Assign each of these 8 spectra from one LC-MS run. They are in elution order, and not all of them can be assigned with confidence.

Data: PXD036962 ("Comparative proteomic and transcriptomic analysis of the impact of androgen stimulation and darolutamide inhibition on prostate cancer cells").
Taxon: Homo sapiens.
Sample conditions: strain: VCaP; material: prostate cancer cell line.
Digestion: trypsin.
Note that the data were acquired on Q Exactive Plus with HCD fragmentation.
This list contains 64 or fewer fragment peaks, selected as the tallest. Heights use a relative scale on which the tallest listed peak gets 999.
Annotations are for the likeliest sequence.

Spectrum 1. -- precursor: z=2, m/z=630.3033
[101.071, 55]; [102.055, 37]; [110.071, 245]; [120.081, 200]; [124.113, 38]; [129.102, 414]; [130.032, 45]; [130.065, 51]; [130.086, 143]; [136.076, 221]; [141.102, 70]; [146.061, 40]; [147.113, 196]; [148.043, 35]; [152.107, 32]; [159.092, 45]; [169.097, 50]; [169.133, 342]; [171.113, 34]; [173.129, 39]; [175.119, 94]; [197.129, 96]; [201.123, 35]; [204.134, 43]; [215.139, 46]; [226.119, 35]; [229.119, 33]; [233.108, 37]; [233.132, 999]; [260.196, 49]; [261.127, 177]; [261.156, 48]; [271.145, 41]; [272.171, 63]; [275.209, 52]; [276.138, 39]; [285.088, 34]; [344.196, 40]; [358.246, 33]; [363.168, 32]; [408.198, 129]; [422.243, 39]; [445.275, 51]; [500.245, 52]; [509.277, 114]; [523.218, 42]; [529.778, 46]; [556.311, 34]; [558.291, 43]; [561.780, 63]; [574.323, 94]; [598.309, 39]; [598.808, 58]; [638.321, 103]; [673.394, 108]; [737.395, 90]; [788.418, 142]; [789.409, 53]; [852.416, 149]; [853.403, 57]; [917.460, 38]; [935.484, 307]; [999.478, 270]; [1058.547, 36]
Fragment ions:
y1 147.113
y2 275.209
y3 422.243
y4 509.277
y5 638.321
y6 737.395
y7 852.416
y8 999.478
y8++ 500.245
b2 261.127
b3 408.198
b4 523.218
y1-H2O 129.102
y1-NH3 130.086
y3-CH4SO 358.246
y4-CH4SO 445.275
y5-CH4SO 574.323
y6-CH4SO 673.394
y7-CH4SO 788.418
y8-CH4SO 935.484
b2-CH4SO 197.129
b3-CH4SO 344.196
b5-CH4SO 558.291
a2 233.132
precursor-CH4SO++ 598.309
internal VE-CO 201.123
internal VE 229.119
internal M(ox)K 276.138
internal SM(ox)K 363.168
Imm-E 102.055
Imm-F 120.081
First choice: M(ox)IFDVESM(ox)KK, probability 99%

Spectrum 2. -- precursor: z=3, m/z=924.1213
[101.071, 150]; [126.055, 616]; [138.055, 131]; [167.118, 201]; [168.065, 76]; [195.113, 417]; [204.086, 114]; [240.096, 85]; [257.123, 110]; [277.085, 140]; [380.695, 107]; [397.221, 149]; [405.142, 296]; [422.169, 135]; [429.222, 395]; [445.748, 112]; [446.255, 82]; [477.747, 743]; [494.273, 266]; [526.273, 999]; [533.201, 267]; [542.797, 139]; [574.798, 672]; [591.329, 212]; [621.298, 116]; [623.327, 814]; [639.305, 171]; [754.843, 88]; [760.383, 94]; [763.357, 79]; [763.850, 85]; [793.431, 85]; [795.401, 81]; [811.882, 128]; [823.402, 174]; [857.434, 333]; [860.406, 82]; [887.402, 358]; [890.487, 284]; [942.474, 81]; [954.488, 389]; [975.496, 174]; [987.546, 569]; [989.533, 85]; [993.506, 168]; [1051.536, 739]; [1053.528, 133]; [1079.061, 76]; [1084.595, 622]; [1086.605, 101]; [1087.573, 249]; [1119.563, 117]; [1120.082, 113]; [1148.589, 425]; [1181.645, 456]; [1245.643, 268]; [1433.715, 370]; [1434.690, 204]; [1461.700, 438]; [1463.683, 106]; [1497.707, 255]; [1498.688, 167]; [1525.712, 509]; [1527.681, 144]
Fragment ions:
y6 760.383
y6++ 380.695
y7 857.434
y7++ 429.222
y8 954.488
y8++ 477.747
y9 1051.536
y9++ 526.273
y10 1148.589
y10++ 574.798
y11 1245.643
y11++ 623.327
y17++ 942.474
y20++ 1119.563
b2 277.085
b3 405.142
b4 533.201
b7 887.402
b13 1525.712
b13++ 763.357
b14++ 811.882
b15++ 860.406
y7-CH4SO 793.431
y7-CH4SO++ 397.221
y8-CH4SO 890.487
y8-CH4SO++ 445.748
y9-CH4SO 987.546
y9-CH4SO++ 494.273
y10-CH4SO 1084.595
y10-CH4SO++ 542.797
y11-CH4SO 1181.645
y11-CH4SO++ 591.329
y20-CH4SO++ 1087.573
b7-CH4SO 823.402
b13-CH4SO 1461.700
b13-NH3++ 754.843
a13 1497.707
internal PP-CO 167.118
internal PP 195.113
internal QQ 257.123
internal PPQTSQ 639.305
Imm-Q 101.071
First choice: M(ox)EQQPTRPPQTSQPPPPPPPM(ox)PFR, probability 90%

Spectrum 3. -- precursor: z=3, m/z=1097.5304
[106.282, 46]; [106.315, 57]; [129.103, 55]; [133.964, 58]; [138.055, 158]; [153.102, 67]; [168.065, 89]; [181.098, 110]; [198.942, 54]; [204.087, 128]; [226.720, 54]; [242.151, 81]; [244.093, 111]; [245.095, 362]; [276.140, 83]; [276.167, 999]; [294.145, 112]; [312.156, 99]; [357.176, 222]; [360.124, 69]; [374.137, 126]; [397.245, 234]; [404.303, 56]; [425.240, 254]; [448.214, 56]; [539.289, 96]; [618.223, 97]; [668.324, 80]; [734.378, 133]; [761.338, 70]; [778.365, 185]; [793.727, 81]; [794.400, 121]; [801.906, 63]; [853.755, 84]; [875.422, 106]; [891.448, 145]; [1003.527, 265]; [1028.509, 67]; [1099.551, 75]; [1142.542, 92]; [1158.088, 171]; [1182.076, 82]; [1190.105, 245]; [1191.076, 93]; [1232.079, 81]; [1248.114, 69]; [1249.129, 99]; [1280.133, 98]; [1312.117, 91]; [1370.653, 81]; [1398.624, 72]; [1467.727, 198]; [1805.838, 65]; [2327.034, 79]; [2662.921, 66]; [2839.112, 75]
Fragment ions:
y2 276.167
y4 448.214
y8 778.365
y9 891.448
y10 1028.509
y11 1099.551
y15 1467.727
y15++ 734.378
y20++ 1003.527
y23++ 1190.105
y25++ 1312.117
b3 312.156
b4 425.240
b6 668.324
y8-NH3 761.338
y23-CH4SO++ 1158.088
y25-CH4SO++ 1280.133
b3-H2O 294.145
b16-H2O 1805.838
b23-H2O++ 1248.114
a4 397.245
internal IQ 242.151
internal QD 244.093
internal PM(ox) 245.095
internal IQD 357.176
internal DPM(ox) 360.124
internal PM(ox)E 374.137
internal PQGQK 539.289
internal PM(ox)PM(ox)E 618.223
First choice: (pyro)-QTVIQDPM(ox)PM(ox)EPQGQKPLASAHLTSAAGDTR, probability 90%

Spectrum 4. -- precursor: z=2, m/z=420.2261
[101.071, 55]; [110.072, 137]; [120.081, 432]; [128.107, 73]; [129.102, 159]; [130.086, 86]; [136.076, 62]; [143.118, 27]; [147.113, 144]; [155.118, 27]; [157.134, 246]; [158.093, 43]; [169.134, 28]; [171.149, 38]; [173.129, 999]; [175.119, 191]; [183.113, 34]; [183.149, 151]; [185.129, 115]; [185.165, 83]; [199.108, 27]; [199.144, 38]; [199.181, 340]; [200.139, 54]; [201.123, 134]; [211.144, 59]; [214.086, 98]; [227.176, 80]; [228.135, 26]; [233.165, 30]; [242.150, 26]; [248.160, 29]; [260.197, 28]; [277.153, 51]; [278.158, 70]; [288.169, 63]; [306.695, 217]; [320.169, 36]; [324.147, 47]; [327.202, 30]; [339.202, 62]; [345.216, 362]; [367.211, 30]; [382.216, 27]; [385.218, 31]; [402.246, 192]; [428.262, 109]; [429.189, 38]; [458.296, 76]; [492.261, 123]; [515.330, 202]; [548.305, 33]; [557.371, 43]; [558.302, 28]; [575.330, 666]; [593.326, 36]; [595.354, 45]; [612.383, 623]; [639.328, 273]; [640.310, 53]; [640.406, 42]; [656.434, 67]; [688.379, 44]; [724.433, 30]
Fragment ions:
y1 175.119
y4 492.261
y5 639.328
y5++ 320.169
b2 201.123
y1-NH3 158.093
y4-CH4SO 428.262
y5-CH4SO 575.330
y5-CH4SO++ 288.169
b2-H2O 183.113
a2 173.129
Imm-F 120.081
First choice: SIFM(ox)GLR, probability 80%

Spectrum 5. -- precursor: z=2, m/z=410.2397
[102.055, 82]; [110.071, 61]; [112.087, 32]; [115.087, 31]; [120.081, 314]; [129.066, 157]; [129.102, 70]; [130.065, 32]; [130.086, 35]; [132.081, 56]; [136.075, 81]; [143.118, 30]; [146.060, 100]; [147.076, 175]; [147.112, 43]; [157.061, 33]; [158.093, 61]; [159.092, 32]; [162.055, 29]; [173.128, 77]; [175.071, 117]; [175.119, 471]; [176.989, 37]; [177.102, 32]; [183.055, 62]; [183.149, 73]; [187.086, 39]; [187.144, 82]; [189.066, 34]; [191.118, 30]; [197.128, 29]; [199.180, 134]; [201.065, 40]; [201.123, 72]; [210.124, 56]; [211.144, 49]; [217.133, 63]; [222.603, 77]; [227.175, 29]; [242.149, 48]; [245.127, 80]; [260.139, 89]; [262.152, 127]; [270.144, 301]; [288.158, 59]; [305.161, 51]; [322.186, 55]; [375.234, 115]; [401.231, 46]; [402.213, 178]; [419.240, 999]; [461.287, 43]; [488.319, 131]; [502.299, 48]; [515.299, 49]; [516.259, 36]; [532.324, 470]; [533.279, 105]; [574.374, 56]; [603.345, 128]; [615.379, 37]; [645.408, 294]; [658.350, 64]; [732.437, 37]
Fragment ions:
y1 175.119
y2 322.186
y3 419.240
y4 532.324
y5 645.408
y6 732.437
b2 175.071
b3 288.158
y1-NH3 158.093
y2-NH3 305.161
y3-NH3 402.213
y4-NH3 515.299
b2-H2O 157.061
b3-H2O 270.144
a2 147.076
precursor-H2O++ 401.231
internal SI-CO 173.128
internal IP-CO 183.149
internal II-CO 199.180
internal SI 201.123
internal IP 211.144
internal PF-CO 217.133
internal II 227.175
internal PF 245.127
Imm-R-NH3 112.087
Imm-F 120.081
First choice: SSIIPFR, probability 99%

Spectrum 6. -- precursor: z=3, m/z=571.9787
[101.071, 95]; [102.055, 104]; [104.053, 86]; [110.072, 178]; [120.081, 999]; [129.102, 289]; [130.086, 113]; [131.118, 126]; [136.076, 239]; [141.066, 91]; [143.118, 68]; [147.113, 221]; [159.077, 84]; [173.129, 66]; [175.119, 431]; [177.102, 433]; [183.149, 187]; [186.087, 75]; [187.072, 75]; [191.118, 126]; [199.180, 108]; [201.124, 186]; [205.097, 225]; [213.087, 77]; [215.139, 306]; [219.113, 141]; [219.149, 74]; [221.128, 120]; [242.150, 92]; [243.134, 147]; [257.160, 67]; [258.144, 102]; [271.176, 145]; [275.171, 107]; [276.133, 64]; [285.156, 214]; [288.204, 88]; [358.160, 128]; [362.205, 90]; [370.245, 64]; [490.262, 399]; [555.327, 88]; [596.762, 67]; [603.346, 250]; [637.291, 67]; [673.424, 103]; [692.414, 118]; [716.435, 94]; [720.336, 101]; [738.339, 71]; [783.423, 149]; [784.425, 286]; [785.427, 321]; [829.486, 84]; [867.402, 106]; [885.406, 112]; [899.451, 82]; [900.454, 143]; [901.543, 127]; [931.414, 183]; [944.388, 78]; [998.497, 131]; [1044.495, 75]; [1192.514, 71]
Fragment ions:
y1 147.113
y2 275.171
y3 362.205
y5 490.262
y6 603.346
y7 716.435
b5 637.291
b6 738.339
b7 885.406
b8 998.497
y1-H2O 129.102
y1-NH3 130.086
y2-H2O 257.160
y2-NH3 258.144
y14-NH3++ 784.425
b6-H2O 720.336
b7-H2O 867.402
a1 102.055
internal LGA 242.150
Imm-Q 101.071
Imm-H 110.072
Imm-F 120.081
First choice: EQHIETFLILGASQK, probability 99%

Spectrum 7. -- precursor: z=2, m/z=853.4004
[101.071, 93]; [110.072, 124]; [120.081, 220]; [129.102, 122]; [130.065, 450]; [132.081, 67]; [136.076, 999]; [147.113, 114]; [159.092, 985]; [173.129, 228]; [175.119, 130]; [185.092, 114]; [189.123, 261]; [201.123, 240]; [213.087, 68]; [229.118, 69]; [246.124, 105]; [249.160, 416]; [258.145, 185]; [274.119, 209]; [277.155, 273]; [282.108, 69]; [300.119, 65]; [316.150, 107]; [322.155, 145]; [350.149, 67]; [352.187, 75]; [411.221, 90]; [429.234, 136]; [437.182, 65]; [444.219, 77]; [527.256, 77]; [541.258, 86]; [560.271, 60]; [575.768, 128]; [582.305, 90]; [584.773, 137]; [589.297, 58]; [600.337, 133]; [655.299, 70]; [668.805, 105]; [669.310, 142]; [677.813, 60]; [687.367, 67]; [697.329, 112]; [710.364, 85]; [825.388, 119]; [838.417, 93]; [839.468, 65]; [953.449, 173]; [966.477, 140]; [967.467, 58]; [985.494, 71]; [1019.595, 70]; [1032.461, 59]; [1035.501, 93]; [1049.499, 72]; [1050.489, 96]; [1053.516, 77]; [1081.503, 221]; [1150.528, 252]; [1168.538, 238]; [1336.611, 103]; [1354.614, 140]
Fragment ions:
y2 189.123
y3 352.187
b2 213.087
b3 300.119
b5 560.271
b6 697.329
b7 825.388
b8 953.449
b9 1081.503
b9++ 541.258
b10 1168.538
b10++ 584.773
b11 1354.614
b11++ 677.813
b3-H2O 282.108
b10-H2O 1150.528
b10-H2O++ 575.768
b11-H2O 1336.611
b11-H2O++ 668.805
a2 185.092
a9 1053.516
internal SW-CO 246.124
internal YL-CO 249.160
internal SW 274.119
internal YL 277.155
internal WY-CO 322.155
internal WY 350.149
internal SWY 437.182
internal PSFLH 582.305
internal PSFLHQ 710.364
Imm-Q 101.071
Imm-H 110.072
Imm-F 120.081
Imm-Y 136.076
Imm-W 159.092
b11-H2O++ isotope 669.310
First choice: DPSFLHQQQSWYLG, probability 99%

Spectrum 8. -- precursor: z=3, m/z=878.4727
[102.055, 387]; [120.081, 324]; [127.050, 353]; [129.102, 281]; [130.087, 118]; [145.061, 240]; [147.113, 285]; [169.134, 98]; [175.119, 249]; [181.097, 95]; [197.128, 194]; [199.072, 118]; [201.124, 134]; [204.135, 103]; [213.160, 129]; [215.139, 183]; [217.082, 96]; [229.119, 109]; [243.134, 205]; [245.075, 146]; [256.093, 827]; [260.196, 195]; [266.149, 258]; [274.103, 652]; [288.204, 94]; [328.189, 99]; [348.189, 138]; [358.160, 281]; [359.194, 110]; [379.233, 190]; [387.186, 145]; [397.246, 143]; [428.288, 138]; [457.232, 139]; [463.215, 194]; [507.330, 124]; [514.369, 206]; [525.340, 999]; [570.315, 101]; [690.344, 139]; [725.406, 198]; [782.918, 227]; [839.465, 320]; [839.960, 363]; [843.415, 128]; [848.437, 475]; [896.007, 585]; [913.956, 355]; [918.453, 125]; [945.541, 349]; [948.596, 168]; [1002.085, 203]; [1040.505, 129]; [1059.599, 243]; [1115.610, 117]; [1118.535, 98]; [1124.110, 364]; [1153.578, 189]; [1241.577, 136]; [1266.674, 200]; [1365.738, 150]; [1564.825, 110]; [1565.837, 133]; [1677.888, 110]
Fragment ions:
y1 147.113
y2 260.196
y4 428.288
y5 525.340
y9 948.596
y13++ 725.406
y14 1564.825
y14++ 782.918
y15 1677.888
y15++ 839.465
y16++ 896.007
y17++ 945.541
y18++ 1002.085
y19++ 1059.599
y20++ 1124.110
b2 145.061
b3 274.103
b4 387.186
b8 843.415
y1-H2O 129.102
y1-NH3 130.087
y20-NH3++ 1115.610
b2-H2O 127.050
b3-H2O 256.093
a4 359.194
internal PV-CO 169.134
internal PV 197.128
internal SE-H2O 199.072
internal DL-CO 201.124
internal LV 213.160
internal EI-CO 215.139
internal SE 217.082
internal DL 229.119
internal EI 243.134
internal ED 245.075
internal PPA 266.149
internal DLV 328.189
internal IED 358.160
internal LPPA 379.233
internal EDLV 457.232
Imm-E 102.055
y15++ isotope 839.960
y14 isotope 1565.837
First choice: GSEIEDLVLLDEESRPVNLPPALK, probability 99%